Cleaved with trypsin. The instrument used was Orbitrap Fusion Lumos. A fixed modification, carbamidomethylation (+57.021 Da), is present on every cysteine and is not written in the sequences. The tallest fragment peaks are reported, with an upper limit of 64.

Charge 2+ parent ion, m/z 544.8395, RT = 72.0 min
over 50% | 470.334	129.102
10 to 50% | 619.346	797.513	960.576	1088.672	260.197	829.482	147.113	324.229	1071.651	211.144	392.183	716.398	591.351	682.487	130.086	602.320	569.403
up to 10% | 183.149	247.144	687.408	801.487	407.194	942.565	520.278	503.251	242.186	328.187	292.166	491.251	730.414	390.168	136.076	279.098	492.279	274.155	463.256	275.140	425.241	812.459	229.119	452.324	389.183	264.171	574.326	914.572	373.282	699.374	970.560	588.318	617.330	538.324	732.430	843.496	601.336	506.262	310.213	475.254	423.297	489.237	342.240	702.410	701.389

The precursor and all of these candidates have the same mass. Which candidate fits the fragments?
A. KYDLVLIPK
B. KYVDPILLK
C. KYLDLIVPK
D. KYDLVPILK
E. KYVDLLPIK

Which one? D, KYDLVPILK. b and y ions that find a matching peak: 12 for A, 10 for B, 7 for C, 15 for D and 11 for E.

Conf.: very high, 99%
Identified fragments:
| m/z | ion |
|---|---|
| 129.102 | y1-H2O |
| 130.086 | y1-NH3 |
| 136.076 | imm. Y |
| 147.113 | y1 |
| 183.149 | internal-PI-CO |
| 211.144 | internal-PI |
| 229.119 | internal-DL |
| 242.186 | y2-H2O |
| 260.197 | y2 |
| 264.171 | a2 |
| 274.155 | b2-H2O |
| 275.140 | b2-NH3 |
| 279.098 | internal-YD |
| 292.166 | b2 |
| 310.213 | internal-LVP |
| 324.229 | internal-PIL |
| 328.187 | internal-DLV |
| 373.282 | y3 |
| 389.183 | b3-H2O |
| 390.168 | b3-NH3 |
| 392.183 | internal-YDL |
| 407.194 | b3 |
| 423.297 | internal-LVPI |
| 425.241 | internal-DLVP |
| 452.324 | y4-H2O |
| 470.334 | y4 |
| 491.251 | internal-YDLV |
| 492.279 | a4 |
| 503.251 | b4-NH3 |
| 520.278 | b4 |
| 569.403 | y5 |
| 591.351 | a5 |
| 601.336 | b5-H2O |
| 602.320 | b5-NH3 |
| 619.346 | b5 |
| 682.487 | y6 |
| 699.374 | b6-NH3 |
| 716.398 | b6 |
| 797.513 | y7 |
| 801.487 | a7 |
| 812.459 | b7-NH3 |
| 829.482 | b7 |
| 914.572 | a8 |
| 942.565 | b8 |
| 960.576 | y8 |
| 1088.672 | parent |